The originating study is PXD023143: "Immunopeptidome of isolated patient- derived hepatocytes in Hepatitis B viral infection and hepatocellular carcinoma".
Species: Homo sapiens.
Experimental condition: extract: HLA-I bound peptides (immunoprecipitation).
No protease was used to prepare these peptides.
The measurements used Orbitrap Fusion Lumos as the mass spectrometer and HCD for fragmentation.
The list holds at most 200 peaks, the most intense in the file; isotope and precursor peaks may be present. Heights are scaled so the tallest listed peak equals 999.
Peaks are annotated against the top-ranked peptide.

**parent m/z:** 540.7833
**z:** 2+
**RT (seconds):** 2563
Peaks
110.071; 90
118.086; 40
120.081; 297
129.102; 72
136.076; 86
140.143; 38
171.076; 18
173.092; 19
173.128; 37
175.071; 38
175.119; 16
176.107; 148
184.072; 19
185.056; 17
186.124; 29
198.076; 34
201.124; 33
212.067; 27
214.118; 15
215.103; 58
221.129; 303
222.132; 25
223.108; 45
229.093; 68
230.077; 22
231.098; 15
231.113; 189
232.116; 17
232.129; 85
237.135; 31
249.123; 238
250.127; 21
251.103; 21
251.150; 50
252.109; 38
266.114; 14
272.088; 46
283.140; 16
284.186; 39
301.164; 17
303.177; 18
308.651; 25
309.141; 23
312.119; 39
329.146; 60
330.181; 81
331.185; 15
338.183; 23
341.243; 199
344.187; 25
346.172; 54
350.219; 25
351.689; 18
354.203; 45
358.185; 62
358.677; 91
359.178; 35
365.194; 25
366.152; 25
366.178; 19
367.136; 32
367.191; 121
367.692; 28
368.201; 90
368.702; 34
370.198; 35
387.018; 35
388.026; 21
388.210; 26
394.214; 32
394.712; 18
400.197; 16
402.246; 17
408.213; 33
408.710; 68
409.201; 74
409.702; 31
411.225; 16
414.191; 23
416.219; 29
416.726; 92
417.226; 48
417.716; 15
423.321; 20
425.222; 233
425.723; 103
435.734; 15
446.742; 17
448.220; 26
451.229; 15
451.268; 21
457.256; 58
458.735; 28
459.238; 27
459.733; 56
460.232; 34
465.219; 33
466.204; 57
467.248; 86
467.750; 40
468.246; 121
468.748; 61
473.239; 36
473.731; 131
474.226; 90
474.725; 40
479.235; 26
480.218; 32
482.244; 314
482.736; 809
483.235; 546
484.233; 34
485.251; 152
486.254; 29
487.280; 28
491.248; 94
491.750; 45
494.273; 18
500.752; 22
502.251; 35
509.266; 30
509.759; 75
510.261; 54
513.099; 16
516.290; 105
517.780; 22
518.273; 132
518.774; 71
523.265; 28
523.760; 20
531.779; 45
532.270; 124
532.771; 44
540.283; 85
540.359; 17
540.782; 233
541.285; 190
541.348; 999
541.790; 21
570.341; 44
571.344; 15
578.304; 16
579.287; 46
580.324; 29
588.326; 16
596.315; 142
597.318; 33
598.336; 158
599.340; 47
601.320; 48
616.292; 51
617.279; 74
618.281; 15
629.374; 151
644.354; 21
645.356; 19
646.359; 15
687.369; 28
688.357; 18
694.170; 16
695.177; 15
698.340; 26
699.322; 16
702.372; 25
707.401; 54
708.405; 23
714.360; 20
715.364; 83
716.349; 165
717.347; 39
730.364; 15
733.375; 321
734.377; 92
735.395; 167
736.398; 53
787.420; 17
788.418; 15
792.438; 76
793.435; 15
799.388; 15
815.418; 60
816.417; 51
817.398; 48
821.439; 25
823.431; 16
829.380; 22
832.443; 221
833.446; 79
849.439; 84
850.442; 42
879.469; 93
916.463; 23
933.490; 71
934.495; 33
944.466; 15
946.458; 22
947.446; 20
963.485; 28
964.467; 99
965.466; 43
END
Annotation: 733.375 is y6 | 482.244 is b8++ | 221.129 is a2 | 120.081 is Imm-F | 249.123 is b2 | 425.222 is b7++ | 540.782 is p++ | 832.443 is y7 | 541.285 is p++ M+1 | 231.113 is b2-H2O | 735.395 is b6 | 716.349 is y6-NH3 | 598.336 is b5 | 485.251 is b4 | 596.315 is y5 | 473.731 is b8-NH3++ | 532.270 is p-NH3++ | 367.191 is y6++ | 425.723 is b7++ M+1 | 416.726 is y7++ | 734.377 is y6 M+1 | 358.677 is y6-NH3++ | 368.201 is b6++ | 110.071 is Imm-H | 467.248 is y8++ | 232.129 is y2 | 849.439 is b7 | 330.181 is b3-H2O | 833.446 is y7 M+1 | 933.490 is y8 | 229.093 is internal NN | 815.418 is y7-NH3 | 329.146 is y3-NH3 | 457.256 is a4 | 215.103 is y2-NH3 | 466.204 is y4-NH3 | 707.401 is a6 | 346.172 is y3 | 736.398 is b6 M+1 | 816.417 is y7-NH3 M+1 | 251.150 is internal HI | 417.226 is y7++ M+1 | 599.340 is b5 M+1 | 579.287 is y5-NH3 | 531.779 is p-H2O++ | 532.771 is p-NH3++ M+1 | 570.341 is a5 | 850.442 is b7 M+1 | 118.086 is y1 | 467.750 is y8++ M+1 | 717.347 is y6-NH3 M+1 | 252.109 is internal HN | 173.128 is internal TV-CO | 473.239 is b8-H2O++ | 359.178 is y6-NH3++ M+1 | 502.251 is internal HIHN | 368.702 is b6++ M+1 | 201.124 is internal TV | 934.495 is y8 M+1 | 408.213 is y7-NH3++ | 465.219 is y4-H2O | 597.318 is y5 M+1 | 237.135 is internal VH | 416.219 is b7-H2O++ | 486.254 is b4 M+1 | 580.324 is b5-H2O | 963.485 is b8 | 367.692 is y6++ M+1 | 487.280 is internal VHIH | 458.735 is y8-NH3++ | 459.238 is y8-NH3++ M+1 | 388.210 is internal HIH | 479.235 is internal IHNN | 821.439 is a7 | 222.132 is a2 M+1 | 350.219 is internal VHI | 365.194 is internal IHN | 366.152 is internal HNN | 916.463 is y8-NH3 | 338.183 is internal TVH | 708.405 is a6 M+1 | 946.458 is b8-NH3 | 250.127 is b2 M+1 | 541.790 is p++ M+2 | 451.268 is internal TVHI | 232.116 is b2-H2O M+1 | 214.118 is y2-H2O | 571.344 is a5 M+1 | 331.185 is b3-H2O M+1
Proposed sequence: FTVHIHNNV
Probability correct: 0.99
Elemental formula: C49H73N15O13
Matched intensity: 51%
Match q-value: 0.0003
From protein: Caspase-10 (CASP10, Q92851)
Neutral mass: 1079.552 Da
Order not fixed by the main ion series: none